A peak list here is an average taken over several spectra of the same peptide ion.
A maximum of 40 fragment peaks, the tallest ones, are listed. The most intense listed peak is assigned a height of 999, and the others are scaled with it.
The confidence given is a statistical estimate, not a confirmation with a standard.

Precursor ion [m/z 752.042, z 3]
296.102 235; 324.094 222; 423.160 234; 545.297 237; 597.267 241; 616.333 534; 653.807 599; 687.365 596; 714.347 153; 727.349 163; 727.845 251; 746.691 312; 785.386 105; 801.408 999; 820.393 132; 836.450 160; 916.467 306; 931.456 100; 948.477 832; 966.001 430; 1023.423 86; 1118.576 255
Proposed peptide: C(cam)YVC(cam)NKPTLGIFNAAQEIR
How sure: 99%
Calculated mass: 2253.1034 Da | Share of listed intensity explained: 90% | Bonds covered: 11 of 18
Peak labels:
296.102 235 a2; 324.094 222 b2; 423.160 234 b3; 545.297 237 y4; 597.267 241 b10^2; 616.333 534 y5; 653.807 599 b11^2; 687.365 596 y6; 714.347 153 ?; 727.349 163 b12^2; 727.845 251 b12^2 13C; 746.691 312 ?; 785.386 105 ?; 801.408 999 y7; 820.393 132 ?; 836.450 160 y15^2; 916.467 306 y16^2; 931.456 100 y8-NH3; 948.477 832 y8; 966.001 430 y17^2; 1023.423 86 b8; 1118.576 255 y10

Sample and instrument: Biological source: Zea mays. Fragmentation was done with CID.